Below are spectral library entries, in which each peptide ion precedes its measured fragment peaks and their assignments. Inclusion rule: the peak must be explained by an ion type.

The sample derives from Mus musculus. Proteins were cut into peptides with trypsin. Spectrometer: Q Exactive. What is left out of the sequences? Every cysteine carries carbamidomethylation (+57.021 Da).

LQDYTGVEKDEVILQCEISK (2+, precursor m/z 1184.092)
1. 136.076  11.80% Y immonium
2. 234.146  56.54% y2
3. 242.151  58.54% b2
4. 347.230  31.47% y3
5. 357.178  63.13% b3
6. 476.272  26.27% y4
7. 636.303  80.66% y5
8. 747.341  18.47% y6-NH3
9. 764.366  46.70% y6
10. 877.448  100.00% y7
11. 990.532  71.19% y8
12. 1333.675  55.71% y11
13. 1377.654  51.22% b12
14. 1461.764  23.79% y12
15. 1490.750  24.73% b13
16. 1590.813  58.98% y13
17. 1746.902  27.44% y15
Posterior probability: 99%

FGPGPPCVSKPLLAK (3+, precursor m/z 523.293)
1. 130.087  22.51% y1-NH3
2. 147.113  25.32% y1
3. 155.082  35.57% int GP
4. 177.102  27.20% a2
5. 183.149  7.80% int PL-CO
6. 201.123  13.16% y2-NH3
7. 205.097  19.26% b2
8. 211.144  28.25% int PL
9. 212.103  7.01% int GPG
10. 218.150  26.93% y2
11. 258.091  12.32% int PC
12. 324.228  13.43% int PLL
13. 331.234  12.27% y3
14. 355.143  11.75% int PPC
15. 454.211  7.34% int PPCV
16. 455.264  31.93% y13³⁺
17. 455.598  33.76% y13³⁺ iso1
18. 509.218  21.40% int PGPPC
19. 541.371  59.67% y5
20. 556.828  35.03% y10²⁺
21. 605.355  100.00% y11²⁺
22. 608.287  17.41% int PGPPCV
23. 633.865  59.38% y12²⁺
24. 669.338  15.67% int PPCVSK
25. 682.391  11.33% y13²⁺
26. 682.895  14.14% y13²⁺ iso1
27. 710.901  15.20% y14²⁺
28. 711.405  15.89% y14²⁺ iso1
29. 756.501  34.33% y7
30. 855.567  14.31% y8
31. 1015.595  18.75% y9
32. 1112.651  62.26% y10
Posterior probability: 99%